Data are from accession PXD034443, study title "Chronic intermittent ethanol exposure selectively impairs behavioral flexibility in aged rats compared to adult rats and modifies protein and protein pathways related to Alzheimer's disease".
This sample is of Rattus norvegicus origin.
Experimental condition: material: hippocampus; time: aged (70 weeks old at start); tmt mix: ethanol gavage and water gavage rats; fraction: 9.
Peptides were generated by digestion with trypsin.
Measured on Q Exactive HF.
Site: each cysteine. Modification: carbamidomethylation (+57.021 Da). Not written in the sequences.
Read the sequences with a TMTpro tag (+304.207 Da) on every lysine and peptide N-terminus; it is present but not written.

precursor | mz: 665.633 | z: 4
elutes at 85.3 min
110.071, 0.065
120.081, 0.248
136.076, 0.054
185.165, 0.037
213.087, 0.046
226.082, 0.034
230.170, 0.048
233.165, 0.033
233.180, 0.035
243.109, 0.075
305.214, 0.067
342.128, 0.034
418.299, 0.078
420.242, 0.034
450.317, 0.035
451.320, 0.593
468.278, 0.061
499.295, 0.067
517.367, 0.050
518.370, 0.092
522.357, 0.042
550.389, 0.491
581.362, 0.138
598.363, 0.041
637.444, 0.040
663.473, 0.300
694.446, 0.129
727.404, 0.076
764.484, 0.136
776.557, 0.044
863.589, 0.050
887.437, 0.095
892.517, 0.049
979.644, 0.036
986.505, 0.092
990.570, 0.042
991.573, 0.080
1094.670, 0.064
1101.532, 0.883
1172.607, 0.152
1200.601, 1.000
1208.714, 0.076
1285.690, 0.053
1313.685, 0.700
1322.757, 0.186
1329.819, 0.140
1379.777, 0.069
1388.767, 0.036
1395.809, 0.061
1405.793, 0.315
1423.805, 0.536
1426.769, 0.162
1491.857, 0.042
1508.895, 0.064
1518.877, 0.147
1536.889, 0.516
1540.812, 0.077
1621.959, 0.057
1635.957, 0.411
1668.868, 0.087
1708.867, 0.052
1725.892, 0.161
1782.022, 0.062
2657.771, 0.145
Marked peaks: [(451.32, "y1 +K"), (550.39, "y2 +V"), (663.47, "y3 +L"), (776.56, "y4 +I"), (863.59, "y5 +S"), (499.30, "b2 +GH"), (598.36, "b3 +V"), (727.40, "b4 +E"), (887.44, "b5 +C"), (986.51, "b6 +V"), (1101.53, "b7 +D"), (1200.60, "b8 +V"), (1313.69, "b9 +L"), (1426.77, "b10 +I"), (1540.81, "b11 +N"), (1668.87, "b12 +Q"), (1725.89, "b13 +G"), (1708.87, "b13-NH3"), (1172.61, "a8"), (1285.69, "a9"), (243.11, "internal NQ"), (110.07, "immonium H"), (305.21, "intact tag")]
Matches:
1. GHVECVDVLINQGASILVK	secure
Monoisotopic mass: 2658.5024 Da; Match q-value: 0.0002